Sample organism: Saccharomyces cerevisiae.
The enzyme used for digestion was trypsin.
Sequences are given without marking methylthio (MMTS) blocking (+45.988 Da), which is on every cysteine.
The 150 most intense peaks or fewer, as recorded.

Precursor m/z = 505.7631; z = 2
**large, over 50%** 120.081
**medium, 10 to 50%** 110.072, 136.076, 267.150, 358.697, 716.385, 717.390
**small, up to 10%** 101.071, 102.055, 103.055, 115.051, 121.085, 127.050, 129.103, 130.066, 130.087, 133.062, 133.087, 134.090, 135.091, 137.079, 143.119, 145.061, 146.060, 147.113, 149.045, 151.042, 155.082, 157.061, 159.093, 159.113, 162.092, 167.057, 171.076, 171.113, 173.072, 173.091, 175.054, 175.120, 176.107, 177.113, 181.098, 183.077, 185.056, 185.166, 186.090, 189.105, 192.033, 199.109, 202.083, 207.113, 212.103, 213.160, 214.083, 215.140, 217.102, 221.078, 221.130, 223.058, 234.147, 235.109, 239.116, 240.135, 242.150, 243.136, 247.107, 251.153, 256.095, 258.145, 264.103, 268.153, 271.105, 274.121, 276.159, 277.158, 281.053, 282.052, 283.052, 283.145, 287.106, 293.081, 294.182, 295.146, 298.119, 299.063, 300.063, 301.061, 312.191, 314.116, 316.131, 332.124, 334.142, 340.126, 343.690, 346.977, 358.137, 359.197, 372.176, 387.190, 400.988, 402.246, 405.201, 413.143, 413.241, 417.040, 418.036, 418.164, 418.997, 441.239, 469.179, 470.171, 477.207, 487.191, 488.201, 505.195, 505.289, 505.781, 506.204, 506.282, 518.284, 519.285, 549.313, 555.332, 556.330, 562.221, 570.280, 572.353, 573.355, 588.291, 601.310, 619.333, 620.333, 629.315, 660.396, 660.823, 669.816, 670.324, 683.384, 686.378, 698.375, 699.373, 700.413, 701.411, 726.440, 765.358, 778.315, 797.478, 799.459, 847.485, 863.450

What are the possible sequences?
1. FFPTLEEK, 0.99

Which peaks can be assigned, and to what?
E immonium 102.055
F immonium 120.081
F immonium isotope 121.085
y1-H2O 129.103
y1-NH3 130.087
y1 147.113
int(PT-CO) 171.113
int(PT-H2O) 181.098
int(PT) 199.109
int(TL) 215.140
int(LE) 243.136
y2-H2O 258.145
a2 267.150
a2 isotope 268.153
y2 276.159
int(PTL-H2O) 294.182
b2 295.146
int(PTL) 312.191
y6++ 358.697
y6++ isotope 359.197
int(LEE) 372.176
y3-H2O 387.190
y3 405.201
int(PTLE) 441.239
y4 518.284
y4 isotope 519.285
int(PTLEE) 570.280
y5 619.333
y5 isotope 620.333
y6-H2O 698.375
y6-H2O isotope 699.373
y6 716.385
y6 isotope 717.390
y7 863.450

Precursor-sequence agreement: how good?
The m/z should be 505.7633 in theory, so the error is -0.4 ppm.